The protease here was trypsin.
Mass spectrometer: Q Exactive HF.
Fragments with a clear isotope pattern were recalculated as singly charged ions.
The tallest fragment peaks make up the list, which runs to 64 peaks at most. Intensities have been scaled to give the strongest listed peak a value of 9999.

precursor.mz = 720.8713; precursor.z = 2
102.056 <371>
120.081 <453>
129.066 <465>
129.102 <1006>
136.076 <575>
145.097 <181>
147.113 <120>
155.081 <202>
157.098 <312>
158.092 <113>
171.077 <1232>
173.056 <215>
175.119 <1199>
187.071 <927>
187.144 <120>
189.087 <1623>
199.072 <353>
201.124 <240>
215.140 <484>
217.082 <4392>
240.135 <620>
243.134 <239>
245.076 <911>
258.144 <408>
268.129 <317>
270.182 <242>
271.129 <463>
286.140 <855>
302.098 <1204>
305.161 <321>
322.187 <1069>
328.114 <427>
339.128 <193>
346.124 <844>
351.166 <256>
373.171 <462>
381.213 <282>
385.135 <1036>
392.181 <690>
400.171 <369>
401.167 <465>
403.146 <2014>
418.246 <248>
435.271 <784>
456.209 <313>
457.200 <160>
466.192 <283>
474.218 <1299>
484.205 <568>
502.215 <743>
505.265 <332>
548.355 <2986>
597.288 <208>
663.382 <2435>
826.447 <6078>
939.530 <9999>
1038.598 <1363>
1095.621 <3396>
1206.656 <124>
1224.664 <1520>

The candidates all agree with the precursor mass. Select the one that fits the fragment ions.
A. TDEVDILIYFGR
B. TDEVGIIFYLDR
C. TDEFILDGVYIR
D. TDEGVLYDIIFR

Option D, TDEGVLYDIIFR. The number of matched b and y ions is 5 for A, 8 for B, 5 for C and 14 for D.

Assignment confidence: confident, 99%
Fragment assignments: imm E = 102.056 | imm F = 120.081 | int(GV-28) = 129.102 | imm Y = 136.076 | int(GV) = 157.098 | y1-17 = 158.092 | y1 = 175.119 | int(EG) = 187.071 | a2 = 189.087 | b2-18 = 199.072 | b2 = 217.082 | int(DE) = 245.076 | int(EGV-18) = 268.129 | int(GVL) = 270.182 | int(EGV) = 286.140 | int(DEG) = 302.098 | y2-17 = 305.161 | y2 = 322.187 | b3-18 = 328.114 | b3 = 346.124 | b4-18 = 385.135 | int(LYD) = 392.181 | int(DEGV) = 401.167 | b4 = 403.146 | y3-17 = 418.246 | y3 = 435.271 | a5 = 474.218 | b5-18 = 484.205 | b5 = 502.215 | int(LYDI) = 505.265 | y4 = 548.355 | b6-18 = 597.288 | y5 = 663.382 | y6 = 826.447 | y7 = 939.530 | y8 = 1038.598 | y9 = 1095.621 | y10-18 = 1206.656 | y10 = 1224.664